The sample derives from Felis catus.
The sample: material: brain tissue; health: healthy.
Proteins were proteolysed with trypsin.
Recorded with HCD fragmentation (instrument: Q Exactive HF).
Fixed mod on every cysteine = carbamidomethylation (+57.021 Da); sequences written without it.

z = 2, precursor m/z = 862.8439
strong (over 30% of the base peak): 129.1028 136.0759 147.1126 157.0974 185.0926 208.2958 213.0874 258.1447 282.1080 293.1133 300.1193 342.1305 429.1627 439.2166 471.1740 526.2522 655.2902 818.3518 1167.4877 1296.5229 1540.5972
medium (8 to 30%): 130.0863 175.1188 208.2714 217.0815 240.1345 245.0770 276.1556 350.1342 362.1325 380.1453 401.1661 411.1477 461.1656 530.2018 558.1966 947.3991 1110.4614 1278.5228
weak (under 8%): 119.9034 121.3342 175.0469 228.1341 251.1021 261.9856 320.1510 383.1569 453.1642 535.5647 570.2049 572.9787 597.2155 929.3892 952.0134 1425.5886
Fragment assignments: 147.1126: y1, 276.1556: y2, 439.2166: y3, 526.2522: y4, 655.2902: y5, 818.3518: y6, 947.3991: y7, 1110.4614: y8, 1167.4877: y9, 1296.5229: y10, 1425.5886: y11, 1540.5972: y12, 185.0926: b2, 300.1193: b3, 429.1627: b4, 558.1966: b5, 129.1028: y1-H2O, 130.0863: y1-NH3, 258.1447: y2-H2O, 929.3892: y7-H2O, 1278.5228: y10-H2O, 282.1080: b3-H2O, 411.1477: b4-H2O, 597.2155: b6-H2O, 157.0974: a2, 401.1661: a4, 213.0874: internal PD, 217.0815: internal ES, 245.0770: internal DE, 251.1021: internal SY, 293.1133: internal YE, 342.1305: internal PDE, 350.1342: internal EGY, 362.1325: internal YES-H2O, 380.1453: internal YES, 471.1740: internal PDEE, 136.0759: imm Y
Potential peptides:
#1 SPDEEGYEYESYEK (prob. 99%)
Modifications: none | Elemental formula: C75H101N15O32 | Monoisotopic mass: 1723.6737 Da | Mass error: -0.3 ppm | Share of listed intensity explained: 89% | Cleavages seen: 12 of 13 | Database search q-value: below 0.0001 | From protein: Microtubule associated protein 1B (MAP1B, A0ABI7Y8G7) | Position in protein: 1883-1896 | Measured neutral mass: 1723.673 Da | Order not fixed by the main ion series: S1-P2